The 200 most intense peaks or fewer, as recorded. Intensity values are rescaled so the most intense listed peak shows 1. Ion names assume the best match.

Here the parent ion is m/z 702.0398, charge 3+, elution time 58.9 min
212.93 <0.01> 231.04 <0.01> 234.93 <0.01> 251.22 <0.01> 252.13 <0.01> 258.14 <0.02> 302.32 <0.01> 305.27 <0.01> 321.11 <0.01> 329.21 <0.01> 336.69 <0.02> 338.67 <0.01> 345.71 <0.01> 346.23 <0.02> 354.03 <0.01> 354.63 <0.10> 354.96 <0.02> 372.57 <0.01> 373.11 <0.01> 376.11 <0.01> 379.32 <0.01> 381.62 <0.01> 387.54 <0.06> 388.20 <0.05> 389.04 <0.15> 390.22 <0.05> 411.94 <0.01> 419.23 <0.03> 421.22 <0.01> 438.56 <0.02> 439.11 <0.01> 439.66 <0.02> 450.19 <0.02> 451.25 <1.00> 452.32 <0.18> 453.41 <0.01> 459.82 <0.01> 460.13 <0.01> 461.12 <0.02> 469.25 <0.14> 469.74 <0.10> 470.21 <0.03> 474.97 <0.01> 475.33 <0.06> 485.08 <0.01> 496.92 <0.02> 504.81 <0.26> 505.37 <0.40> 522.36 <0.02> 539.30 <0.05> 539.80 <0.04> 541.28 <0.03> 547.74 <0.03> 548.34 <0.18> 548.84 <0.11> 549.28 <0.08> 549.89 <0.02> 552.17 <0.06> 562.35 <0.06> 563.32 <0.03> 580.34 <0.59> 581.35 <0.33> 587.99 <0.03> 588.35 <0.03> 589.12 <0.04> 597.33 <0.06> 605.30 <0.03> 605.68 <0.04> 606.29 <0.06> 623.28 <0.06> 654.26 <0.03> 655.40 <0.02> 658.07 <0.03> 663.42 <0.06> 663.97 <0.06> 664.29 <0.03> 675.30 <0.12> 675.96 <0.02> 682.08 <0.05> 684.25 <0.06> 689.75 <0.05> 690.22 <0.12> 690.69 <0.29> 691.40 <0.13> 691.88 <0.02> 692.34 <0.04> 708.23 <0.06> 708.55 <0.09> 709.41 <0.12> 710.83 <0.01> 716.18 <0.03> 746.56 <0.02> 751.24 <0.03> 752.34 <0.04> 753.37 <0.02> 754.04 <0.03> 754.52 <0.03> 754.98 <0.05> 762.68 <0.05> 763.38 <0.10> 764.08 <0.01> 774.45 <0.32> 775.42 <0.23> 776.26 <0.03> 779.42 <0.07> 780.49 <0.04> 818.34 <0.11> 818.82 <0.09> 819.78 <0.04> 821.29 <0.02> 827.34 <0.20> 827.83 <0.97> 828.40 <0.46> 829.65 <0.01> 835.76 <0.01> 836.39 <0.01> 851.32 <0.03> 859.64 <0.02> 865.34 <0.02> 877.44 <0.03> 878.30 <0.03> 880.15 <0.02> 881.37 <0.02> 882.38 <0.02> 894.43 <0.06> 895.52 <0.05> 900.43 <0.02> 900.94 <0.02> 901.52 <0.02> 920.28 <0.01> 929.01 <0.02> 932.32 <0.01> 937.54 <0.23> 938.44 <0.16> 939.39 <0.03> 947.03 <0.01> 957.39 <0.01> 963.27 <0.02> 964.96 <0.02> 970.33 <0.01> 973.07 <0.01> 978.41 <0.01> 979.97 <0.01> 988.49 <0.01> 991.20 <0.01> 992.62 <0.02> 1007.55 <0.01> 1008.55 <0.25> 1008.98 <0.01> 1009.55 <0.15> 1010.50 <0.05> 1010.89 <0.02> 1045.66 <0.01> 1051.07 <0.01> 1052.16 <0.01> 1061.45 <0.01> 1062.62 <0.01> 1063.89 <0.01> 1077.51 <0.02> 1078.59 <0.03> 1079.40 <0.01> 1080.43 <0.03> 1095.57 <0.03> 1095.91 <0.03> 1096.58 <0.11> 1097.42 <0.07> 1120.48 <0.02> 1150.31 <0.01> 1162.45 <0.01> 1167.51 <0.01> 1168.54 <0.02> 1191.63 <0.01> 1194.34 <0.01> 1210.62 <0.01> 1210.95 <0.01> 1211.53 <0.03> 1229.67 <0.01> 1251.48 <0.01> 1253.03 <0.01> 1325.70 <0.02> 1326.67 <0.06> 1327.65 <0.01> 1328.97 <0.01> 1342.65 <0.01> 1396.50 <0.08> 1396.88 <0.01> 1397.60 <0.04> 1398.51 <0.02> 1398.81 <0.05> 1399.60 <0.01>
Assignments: 354.63 is y3²⁺ | 451.25 is y1 | 452.32 is y1+i | 469.25 is b6²⁺ | 475.33 is b2 | 504.81 is b7²⁺ | 548.34 is b8²⁺ | 562.35 is y2-H2O | 580.34 is y2 | 675.30 is b4 | 691.40 is y3-NH3 | 708.55 is y3 | 774.45 is b5 | 779.42 is y4 | 780.49 is y4+i | 818.34 is b13-H2O²⁺ | 827.83 is b13²⁺ | 877.44 is y5-NH3 | 894.43 is y5 | 937.54 is b6 | 938.44 is b6+i | 1008.55 is b7 | 1095.57 is b8 | 1096.58 is y7 | 1097.42 is y7+i | 1325.70 is b10
Match: [TMTpro]-AVAEVYASDDAQEK[TMTpro] (prob. 99%)
Mods: a TMTpro tag on the N-terminus and a TMTpro tag on K14
Molecular formula: C79[13C]14H148N18[15N]4O32
Theoretical neutral mass: 2103.0981 Da
Matched intensity: 46%
Bond coverage: 11 of 13
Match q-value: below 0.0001
Protein's organism: Streptomyces formicae
Order not fixed by the main ion series: A1-V2, A3-E4

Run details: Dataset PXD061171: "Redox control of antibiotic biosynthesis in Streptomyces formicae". Sampled organism(s): Streptomyces formicae. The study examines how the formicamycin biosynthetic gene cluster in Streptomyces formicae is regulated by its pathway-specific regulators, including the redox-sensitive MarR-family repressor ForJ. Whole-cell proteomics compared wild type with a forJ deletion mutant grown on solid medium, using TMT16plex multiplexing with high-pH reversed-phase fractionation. Experimental condition: material: whole-cell biomass; medium: SFM agar; time: 5 days growth. The proteins were cleaved with trypsin. Peptides were fragmented with CID and the spectra were recorded on Orbitrap Eclipse. Fragment m/z values are accurate only to about 0.5.